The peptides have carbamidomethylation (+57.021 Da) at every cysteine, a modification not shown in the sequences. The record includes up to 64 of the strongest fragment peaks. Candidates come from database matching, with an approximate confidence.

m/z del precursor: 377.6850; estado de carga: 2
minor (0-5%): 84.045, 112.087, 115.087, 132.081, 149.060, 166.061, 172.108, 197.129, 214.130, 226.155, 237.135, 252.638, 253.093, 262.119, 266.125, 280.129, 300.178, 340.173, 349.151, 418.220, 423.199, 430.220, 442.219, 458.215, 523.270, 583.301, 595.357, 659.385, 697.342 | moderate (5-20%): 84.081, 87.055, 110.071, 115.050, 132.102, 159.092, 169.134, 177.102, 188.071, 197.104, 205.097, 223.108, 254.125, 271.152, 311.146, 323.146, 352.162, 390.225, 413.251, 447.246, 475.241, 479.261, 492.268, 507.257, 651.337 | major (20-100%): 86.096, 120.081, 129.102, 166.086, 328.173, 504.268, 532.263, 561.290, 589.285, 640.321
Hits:
- GGGRFGGF, 99%
Modifications: none
Formula: C34H47N11O9
Calculated monoisotopic mass: 753.3558 Da
Error: -0.5 ppm
Bond coverage: 7 of 7
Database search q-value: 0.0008
Protein's organism: Homo sapiens
Explained peaks: a2 at 87.055, R-17 immonium at 112.087, b2 at 115.050, F immonium at 120.081, y1 at 166.086, y2-18 at 205.097, int(GR) at 214.130, y2 at 223.108, y3-18 at 262.119, int(GGR) at 271.152, y3 at 280.129, a4 at 300.178, b4-17 at 311.146, b4 at 328.173, int(GGRF) at 418.220, a5 at 447.246, b5-17 at 458.215, b5 at 475.241, a6 at 504.268, b6 at 532.263, a7 at 561.290, y5 at 583.301, b7 at 589.285, y6 at 640.321, y7 at 697.342

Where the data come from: Derived from Caenorhabditis elegans. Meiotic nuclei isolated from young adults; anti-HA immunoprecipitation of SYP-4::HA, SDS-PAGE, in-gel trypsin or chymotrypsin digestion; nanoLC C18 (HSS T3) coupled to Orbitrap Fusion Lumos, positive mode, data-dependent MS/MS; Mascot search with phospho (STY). The sample: strain: syp-4::ha(ie29); gfp::cosa-1(meIs8); genotype: HA-tagged SYP-4, GFP-tagged COSA-1; material: meiotic nuclei from germline; time: young adult (48 hours after L1); medium: peptone-enriched nematode growth medium with E. coli OP50; treatment: bait: anti-HA antibody (SYP-4::HA); extract: anti-HA immunoprecipitation, in-gel digestion. Enzymatic digestion was performed using chymotrypsin.